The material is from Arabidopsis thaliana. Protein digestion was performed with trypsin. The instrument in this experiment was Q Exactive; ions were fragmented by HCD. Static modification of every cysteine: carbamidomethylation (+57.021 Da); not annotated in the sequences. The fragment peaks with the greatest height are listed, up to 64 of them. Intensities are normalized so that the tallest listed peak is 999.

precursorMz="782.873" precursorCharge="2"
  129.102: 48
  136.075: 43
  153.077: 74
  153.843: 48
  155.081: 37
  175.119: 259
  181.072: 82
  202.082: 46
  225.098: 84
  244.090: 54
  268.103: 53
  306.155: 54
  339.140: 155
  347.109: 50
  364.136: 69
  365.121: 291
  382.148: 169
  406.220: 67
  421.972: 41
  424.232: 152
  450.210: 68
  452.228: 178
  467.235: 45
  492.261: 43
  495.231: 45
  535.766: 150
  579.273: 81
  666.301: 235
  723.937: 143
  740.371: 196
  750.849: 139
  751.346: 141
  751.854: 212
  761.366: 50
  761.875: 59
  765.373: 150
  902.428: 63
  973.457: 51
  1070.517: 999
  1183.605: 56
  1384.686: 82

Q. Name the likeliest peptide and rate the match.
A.
- [Carbamyl]-HSNIPAHVSPCFR (0.90)

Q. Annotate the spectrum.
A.
- 175.12: y1
- 579.27: y4
- 666.30: y5
- 765.37: y6
- 902.43: y7
- 973.46: y8
- 1070.52: y9
- 535.77: y9²⁺
- 1183.61: y10
- 1384.69: y12
- 181.07: b1
- 268.10: b2
- 382.15: b3
- 495.23: b4
- 364.14: b3-H2O
- 365.12: b3-NH3
- 153.08: a1
- 467.24: a4
- 202.08: int. SN
- 306.16: int. PAH